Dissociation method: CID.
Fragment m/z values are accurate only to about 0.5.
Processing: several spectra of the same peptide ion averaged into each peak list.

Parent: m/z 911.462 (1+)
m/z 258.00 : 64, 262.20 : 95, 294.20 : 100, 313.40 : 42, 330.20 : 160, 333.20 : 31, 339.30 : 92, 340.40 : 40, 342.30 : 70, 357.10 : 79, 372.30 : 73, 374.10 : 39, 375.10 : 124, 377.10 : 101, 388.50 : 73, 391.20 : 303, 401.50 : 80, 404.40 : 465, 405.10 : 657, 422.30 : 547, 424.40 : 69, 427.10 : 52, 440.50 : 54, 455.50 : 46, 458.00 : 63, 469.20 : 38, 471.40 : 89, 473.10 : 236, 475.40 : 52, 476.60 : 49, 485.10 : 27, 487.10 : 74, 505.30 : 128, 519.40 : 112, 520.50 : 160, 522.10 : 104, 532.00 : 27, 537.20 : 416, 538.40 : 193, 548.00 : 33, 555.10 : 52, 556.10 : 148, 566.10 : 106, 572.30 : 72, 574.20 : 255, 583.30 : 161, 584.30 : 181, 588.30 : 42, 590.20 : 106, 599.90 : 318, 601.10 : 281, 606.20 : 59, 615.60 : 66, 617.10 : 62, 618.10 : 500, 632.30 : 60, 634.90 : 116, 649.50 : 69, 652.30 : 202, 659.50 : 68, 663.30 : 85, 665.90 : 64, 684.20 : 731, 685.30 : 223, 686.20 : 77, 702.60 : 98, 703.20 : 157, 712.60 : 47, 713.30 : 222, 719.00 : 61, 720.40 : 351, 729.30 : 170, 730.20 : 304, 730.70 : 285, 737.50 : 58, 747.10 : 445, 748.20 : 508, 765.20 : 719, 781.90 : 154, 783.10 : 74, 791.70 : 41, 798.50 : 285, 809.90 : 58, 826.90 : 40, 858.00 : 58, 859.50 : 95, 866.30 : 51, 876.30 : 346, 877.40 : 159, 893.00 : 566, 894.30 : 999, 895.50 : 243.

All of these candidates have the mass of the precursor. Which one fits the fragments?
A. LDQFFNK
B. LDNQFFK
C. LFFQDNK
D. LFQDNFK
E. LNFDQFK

Answer: E
b and y ions matched to peaks: 4 for A, 5 for B, 2 for C, 4 for D and 8 for E.

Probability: 0.99
Peak annotations:
m/z 684.20: y5
m/z 765.20: b6
m/z 405.10: y3-NH3
m/z 422.30: y3
m/z 618.10: b5
m/z 747.10: b6-H2O
m/z 537.20: y4
m/z 685.30: y5 M+1
m/z 375.10: b3
m/z 590.20: a5
m/z 294.20: y2